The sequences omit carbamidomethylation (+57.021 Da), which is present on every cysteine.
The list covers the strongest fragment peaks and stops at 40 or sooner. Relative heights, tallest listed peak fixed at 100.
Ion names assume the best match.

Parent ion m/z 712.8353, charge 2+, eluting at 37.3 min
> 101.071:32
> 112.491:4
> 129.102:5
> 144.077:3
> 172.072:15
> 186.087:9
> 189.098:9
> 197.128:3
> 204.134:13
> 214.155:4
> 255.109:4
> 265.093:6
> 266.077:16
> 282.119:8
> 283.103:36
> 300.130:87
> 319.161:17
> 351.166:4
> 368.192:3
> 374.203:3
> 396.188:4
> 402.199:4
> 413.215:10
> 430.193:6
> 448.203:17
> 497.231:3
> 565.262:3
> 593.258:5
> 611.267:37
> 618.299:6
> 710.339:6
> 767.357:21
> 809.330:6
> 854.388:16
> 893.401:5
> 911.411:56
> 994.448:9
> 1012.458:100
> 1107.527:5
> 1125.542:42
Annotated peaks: y2 (204.134) | y3 (319.161) | y4 (448.203) | y5 (611.267) | y6 (710.339) | y7 (767.357) | y8 (854.388) | y9 (911.411) | y10 (1012.458) | y11 (1125.542) | b2 (172.072) | b3 (300.130) | b4 (413.215) | y1-H2O (129.102) | y4-H2O (430.193) | y5-H2O (593.258) | y9-H2O (893.401) | y10-H2O (994.448) | y11-H2O (1107.527) | y12-H2O++ (618.299) | b3-H2O (282.119) | b3-NH3 (283.103) | b4-NH3 (396.188) | b5-NH3 (497.231) | a2 (144.077) | int. GQ (186.087) | immonium Q (101.071)
Peptide call: NGQITGSGVYEDGK (99%)
Modified residues: none | Calculated monoisotopic mass: 1423.6579 Da | Precursor error: -1.3 ppm | From protein: Phosphatidylinositol-4-phosphate 5-kinase (PBR_2623, D8DYX8) | Protein's organism: Segatella baroniae | Order not shown by the fragments: N1-G2, G13-K14

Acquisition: The biological source of the sample is Segatella baroniae B14. Protein extraction, SDS-PAGE, in-gel tryptic digest, STAGE tips; nano-LC (C18, 110 min gradient) on Q Exactive HF-X, label-free quantification with MaxQuant. The sample: strain: B14; material: cells; medium: M2-B. Protease: trypsin. Tandem mass spectra were obtained by HCD.